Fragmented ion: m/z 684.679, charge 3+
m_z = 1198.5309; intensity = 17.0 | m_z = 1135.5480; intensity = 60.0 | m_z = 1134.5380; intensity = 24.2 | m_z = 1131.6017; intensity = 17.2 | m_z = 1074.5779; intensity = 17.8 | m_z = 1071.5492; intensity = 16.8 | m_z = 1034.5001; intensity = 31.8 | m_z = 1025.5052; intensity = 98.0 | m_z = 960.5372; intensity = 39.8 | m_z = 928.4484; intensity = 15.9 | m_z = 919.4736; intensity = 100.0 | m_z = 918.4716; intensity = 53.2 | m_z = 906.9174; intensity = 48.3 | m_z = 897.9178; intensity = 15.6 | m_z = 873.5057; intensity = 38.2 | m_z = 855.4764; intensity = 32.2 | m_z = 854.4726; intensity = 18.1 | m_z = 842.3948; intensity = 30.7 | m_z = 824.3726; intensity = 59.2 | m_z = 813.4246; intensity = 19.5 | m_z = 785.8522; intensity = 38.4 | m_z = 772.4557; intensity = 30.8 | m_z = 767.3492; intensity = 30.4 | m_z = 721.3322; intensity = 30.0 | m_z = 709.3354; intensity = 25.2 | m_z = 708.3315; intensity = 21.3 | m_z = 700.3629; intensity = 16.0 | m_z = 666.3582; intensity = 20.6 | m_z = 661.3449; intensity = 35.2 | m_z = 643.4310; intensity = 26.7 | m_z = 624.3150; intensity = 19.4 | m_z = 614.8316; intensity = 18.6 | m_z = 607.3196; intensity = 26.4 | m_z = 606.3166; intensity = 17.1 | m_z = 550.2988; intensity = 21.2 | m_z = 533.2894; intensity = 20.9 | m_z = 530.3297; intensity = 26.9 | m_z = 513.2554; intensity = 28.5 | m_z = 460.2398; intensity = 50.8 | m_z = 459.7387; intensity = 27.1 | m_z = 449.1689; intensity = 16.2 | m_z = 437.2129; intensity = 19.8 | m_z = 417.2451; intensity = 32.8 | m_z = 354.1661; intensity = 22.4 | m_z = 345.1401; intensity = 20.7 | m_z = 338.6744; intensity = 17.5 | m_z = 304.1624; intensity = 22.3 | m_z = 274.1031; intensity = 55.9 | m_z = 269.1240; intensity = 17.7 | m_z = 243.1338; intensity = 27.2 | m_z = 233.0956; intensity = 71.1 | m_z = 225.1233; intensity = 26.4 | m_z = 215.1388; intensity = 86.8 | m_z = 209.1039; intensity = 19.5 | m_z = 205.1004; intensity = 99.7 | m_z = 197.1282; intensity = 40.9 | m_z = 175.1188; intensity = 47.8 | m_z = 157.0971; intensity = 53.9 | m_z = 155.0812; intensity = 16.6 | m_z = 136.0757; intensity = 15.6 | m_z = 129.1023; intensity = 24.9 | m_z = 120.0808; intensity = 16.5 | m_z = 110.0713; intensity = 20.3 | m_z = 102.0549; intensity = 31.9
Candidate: HAIDLGC[+57.0215]GPGNSTELIIER
Est. probability: 0.99
Elemental formula: C86H142N26O30S
Calculated mass: 2051.0106 Da
Intensity explained: 26%
Observed mass: 2051.015 Da
Order taken from the database: H1-A2, I3-D4, E14-L15
Peak labels:
102.0549	immonium E
110.0713	immonium H
175.1188	y1
209.1039	b2
269.1240	internal-PGN
304.1624	y2
417.2451	y3
437.2129	b4
530.3297	y4
550.2988	b5
606.3166	y11-NH3++
607.3196	b6
614.8316	y11++
767.3492	b7
772.4557	y6
824.3726	b8
873.5057	y7
960.5372	y8
1074.5779	y9
1131.6017	y10

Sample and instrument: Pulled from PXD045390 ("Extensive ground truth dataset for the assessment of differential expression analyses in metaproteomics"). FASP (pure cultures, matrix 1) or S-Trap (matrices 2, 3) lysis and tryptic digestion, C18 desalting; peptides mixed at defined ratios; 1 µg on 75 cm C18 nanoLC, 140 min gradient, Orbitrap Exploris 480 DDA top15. The proteins underwent trypsin digestion. The instrument was Orbitrap Exploris 480, and the fragmentation method was HCD.